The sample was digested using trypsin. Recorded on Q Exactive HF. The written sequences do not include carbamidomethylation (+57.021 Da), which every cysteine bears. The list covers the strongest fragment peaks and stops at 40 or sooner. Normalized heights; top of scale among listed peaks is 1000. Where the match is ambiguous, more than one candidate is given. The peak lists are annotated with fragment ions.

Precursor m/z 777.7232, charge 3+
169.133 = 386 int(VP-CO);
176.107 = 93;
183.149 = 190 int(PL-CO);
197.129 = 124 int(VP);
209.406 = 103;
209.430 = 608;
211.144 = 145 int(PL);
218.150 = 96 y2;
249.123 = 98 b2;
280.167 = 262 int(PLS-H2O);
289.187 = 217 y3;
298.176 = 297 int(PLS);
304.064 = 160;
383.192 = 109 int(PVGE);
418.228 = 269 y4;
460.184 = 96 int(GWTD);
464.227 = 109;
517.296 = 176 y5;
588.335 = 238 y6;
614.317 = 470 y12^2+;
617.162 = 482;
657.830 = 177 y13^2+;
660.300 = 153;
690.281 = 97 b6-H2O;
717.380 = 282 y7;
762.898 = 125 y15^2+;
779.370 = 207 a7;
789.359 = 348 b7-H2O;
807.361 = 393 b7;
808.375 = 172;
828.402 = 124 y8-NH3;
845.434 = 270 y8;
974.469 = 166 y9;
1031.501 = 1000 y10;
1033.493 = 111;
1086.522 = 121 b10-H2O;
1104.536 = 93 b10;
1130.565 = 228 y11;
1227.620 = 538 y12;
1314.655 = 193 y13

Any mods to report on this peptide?
Negative.

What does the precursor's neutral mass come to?
By the relation M = (m/z − 1.00728) × 3, M is 2330.148 Da.

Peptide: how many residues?
Length: 22 residues.

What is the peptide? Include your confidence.
FTGWTDVPLSPVGEQEAVEAAK
ID confidence: confident, 99%

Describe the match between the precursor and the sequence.
The error is +2.0 ppm, given a calculated m/z of 777.7216.

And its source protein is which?
Phosphoglycerate mutase (PGMII, S8GJT7), residues 111 to 132.

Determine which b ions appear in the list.
b2, b7 and b10.

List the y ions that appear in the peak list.
y2, y3, y4, y5, y6, y7, y8, y9, y10, y11, y12, y13 and y15.